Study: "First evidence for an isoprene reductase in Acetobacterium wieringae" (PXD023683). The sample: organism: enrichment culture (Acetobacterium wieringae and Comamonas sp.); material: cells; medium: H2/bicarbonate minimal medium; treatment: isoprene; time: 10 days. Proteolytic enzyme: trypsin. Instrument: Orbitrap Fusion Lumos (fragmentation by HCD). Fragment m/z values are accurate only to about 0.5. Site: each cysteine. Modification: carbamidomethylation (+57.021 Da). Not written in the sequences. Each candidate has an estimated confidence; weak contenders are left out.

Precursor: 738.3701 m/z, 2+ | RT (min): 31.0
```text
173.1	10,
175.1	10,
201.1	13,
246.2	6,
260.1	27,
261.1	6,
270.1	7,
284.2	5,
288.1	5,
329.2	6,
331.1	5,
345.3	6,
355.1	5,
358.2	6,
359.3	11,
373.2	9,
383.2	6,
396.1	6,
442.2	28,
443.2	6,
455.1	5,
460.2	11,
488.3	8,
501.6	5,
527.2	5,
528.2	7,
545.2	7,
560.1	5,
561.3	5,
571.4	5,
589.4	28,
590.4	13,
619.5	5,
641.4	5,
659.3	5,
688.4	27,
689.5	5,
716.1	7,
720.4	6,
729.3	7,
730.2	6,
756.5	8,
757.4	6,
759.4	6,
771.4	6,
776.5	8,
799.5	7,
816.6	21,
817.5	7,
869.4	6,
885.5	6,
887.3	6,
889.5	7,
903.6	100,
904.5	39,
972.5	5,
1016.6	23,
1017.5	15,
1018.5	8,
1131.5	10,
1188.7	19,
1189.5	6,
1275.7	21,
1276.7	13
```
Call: EASGDISQVTEIAR
Match confidence: near certain, 99%
Modifications: none; Precursor mass error: -0.5 ppm; Explained intensity: 74%; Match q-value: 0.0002; Observed mass: 1474.726 Da
Peak labels:
a2	173.1
y1	175.1
b2	201.1
y2	246.2
a3	260.1
b3-H2O	270.1
b3	288.1
b4	345.3
y3	359.3
b5-H2O	442.2
b5-H2O isotope	443.2
b5	460.2
y4	488.3
y5-H2O	571.4
y5	589.4
y5 isotope	590.4
y6	688.4
y6 isotope	689.5
b8-NH3	771.4
y7-NH3	799.5
y7	816.6
y7 isotope	817.5
b9-H2O	869.4
y8-H2O	885.5
b9	887.3
y8	903.6
y8 isotope	904.5
y9	1016.6
y9 isotope	1017.5
y10	1131.5
y11	1188.7
y11 isotope	1189.5
y12	1275.7
y12 isotope	1276.7